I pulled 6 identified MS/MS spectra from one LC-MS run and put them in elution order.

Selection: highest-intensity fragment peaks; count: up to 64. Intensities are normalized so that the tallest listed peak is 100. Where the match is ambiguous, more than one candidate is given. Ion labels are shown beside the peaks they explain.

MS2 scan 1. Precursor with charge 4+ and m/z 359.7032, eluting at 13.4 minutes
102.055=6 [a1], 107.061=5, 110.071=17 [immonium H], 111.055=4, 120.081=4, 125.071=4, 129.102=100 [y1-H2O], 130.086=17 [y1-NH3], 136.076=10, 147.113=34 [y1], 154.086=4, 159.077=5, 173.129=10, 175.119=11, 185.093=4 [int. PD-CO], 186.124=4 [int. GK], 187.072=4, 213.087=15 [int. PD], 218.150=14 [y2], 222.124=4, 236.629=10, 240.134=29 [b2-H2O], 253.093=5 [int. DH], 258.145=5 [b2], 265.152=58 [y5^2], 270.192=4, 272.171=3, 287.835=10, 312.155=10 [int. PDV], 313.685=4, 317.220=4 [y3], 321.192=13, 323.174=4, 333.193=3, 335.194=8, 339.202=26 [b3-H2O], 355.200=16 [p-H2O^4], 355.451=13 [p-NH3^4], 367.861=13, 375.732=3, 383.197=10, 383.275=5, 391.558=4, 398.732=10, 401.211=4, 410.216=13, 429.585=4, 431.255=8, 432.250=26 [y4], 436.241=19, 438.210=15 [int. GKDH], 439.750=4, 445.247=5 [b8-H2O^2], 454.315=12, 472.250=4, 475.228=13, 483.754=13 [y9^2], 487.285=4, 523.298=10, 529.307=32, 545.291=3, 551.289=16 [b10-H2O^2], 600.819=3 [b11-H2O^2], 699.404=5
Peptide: EKVLGKDHPDVAK, 99%
Molecular formula: C63H106N18O20
Mass error: +0.4 ppm

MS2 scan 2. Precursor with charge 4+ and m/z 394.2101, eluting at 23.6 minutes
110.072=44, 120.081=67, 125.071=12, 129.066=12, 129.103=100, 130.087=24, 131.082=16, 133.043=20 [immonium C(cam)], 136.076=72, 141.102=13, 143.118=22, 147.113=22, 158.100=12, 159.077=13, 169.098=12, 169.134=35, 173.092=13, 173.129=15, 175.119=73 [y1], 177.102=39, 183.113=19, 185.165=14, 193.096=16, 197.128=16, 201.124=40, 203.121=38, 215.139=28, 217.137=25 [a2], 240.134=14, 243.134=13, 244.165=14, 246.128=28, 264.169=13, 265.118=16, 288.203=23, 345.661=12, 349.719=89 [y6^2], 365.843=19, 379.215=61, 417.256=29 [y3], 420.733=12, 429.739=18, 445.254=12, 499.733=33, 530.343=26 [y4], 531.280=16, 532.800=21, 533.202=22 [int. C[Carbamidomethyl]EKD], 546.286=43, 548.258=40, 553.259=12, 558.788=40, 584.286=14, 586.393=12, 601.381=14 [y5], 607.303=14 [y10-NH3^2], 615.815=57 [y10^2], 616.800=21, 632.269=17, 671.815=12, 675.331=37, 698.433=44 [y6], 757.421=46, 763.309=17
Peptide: IMVC[Carbamidomethyl]EKDPALKNR, 99%
Molecular formula: C66H116N20O20S2
Mass error: -0.2 ppm

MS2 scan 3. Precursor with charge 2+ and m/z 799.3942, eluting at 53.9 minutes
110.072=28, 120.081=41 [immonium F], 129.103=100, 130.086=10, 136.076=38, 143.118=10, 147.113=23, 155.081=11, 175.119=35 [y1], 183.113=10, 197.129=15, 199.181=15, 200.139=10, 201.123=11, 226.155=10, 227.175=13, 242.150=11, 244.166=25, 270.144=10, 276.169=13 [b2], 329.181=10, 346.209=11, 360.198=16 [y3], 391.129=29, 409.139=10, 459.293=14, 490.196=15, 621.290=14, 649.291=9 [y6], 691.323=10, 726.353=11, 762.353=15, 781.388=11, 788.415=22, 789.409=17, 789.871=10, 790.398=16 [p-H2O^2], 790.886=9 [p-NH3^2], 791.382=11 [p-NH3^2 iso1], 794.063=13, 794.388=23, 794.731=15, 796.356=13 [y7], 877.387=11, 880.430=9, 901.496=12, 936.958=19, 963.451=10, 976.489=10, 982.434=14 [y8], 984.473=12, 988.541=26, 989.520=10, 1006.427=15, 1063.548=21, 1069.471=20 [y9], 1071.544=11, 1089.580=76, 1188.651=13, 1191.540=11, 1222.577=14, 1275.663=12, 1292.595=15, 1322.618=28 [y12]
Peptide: FKGPVSWFSSDGQR, 95%
Molecular formula: C73H104N20O21
Mass error: +3.4 ppm
Apparently also in the isolation window: SSM[Oxidation]SVTSLEAELQAK, 2+, precursor 798.89. Ions: 147.113 -> y1 | 346.209 -> y3 | 409.139 -> b4 | 459.293 -> y4 | 788.415 -> y7 | 901.496 -> y8 | 1089.580 -> y10 | 1188.651 -> y11

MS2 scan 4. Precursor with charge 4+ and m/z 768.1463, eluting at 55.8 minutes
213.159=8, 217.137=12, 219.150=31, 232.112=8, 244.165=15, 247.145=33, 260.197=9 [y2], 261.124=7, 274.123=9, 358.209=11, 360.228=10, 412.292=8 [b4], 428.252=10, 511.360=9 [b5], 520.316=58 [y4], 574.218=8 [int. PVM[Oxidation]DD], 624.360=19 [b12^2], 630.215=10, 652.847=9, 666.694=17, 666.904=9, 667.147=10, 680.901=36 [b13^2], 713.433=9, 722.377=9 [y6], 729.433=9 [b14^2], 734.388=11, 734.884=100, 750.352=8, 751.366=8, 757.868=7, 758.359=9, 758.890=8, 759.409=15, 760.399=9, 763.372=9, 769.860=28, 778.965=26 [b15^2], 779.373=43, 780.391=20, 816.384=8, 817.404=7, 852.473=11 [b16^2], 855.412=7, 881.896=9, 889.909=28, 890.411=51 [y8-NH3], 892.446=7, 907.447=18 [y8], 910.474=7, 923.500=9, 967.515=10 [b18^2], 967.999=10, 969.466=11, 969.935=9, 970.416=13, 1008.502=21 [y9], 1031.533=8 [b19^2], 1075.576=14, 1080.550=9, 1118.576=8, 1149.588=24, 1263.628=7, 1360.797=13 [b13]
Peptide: KALVVTIQEAHGLPVM[Oxidation]DDQTQGSDPYIK, 90%
Molecular formula: C134H217N35O45S
Mass error: +2.4 ppm

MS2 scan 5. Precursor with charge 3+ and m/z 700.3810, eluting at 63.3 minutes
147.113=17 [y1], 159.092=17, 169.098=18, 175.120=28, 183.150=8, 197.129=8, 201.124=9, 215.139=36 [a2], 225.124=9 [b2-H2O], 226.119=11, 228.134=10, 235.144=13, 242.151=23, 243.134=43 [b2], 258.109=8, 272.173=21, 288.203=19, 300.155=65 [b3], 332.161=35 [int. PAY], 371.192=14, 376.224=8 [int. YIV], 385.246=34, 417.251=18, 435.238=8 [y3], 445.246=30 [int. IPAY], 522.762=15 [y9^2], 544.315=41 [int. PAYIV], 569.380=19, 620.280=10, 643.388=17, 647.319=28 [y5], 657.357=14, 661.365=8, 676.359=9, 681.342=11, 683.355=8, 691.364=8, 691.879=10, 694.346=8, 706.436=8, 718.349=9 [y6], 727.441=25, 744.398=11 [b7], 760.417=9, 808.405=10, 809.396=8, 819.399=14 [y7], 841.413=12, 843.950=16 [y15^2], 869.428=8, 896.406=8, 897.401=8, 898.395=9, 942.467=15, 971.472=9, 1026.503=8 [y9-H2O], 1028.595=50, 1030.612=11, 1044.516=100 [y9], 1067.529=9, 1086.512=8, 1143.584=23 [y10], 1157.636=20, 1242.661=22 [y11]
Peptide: LEGIPAYIVVPQTAPDC[Carbamidomethyl]KK, 99%
Molecular formula: C95H155N23O28S
Mass error: +3.8 ppm

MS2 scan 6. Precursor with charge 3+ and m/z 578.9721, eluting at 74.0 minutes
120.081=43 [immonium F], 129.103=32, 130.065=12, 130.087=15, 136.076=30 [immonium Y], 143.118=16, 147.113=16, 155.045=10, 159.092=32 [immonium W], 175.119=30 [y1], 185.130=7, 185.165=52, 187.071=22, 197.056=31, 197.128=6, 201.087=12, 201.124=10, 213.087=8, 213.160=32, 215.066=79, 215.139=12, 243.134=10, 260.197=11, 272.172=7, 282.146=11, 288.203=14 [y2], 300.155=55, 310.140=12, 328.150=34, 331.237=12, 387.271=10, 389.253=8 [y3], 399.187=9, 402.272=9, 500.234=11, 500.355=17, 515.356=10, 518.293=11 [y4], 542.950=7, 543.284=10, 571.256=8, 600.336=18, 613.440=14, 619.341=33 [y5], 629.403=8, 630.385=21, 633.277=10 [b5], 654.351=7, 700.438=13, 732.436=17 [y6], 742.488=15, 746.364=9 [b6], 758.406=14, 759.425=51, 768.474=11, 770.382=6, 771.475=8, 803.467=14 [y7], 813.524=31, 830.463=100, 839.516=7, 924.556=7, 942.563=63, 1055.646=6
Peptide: FAHNYIWALTETLR, 99%
Molecular formula: C82H119N21O21
Mass error: +3.2 ppm

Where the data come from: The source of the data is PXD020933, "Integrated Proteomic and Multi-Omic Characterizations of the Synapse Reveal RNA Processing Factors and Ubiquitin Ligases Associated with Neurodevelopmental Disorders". Organisms in this study: Homo sapiens and Mus musculus. Experimental condition: strain: hiPSC-derived induced neurons; material: induced neurons; time: 3 weeks; extract: postsynaptic density fraction. Cleaved with trypsin. MS2 spectra: HCD, acquired on Q Exactive.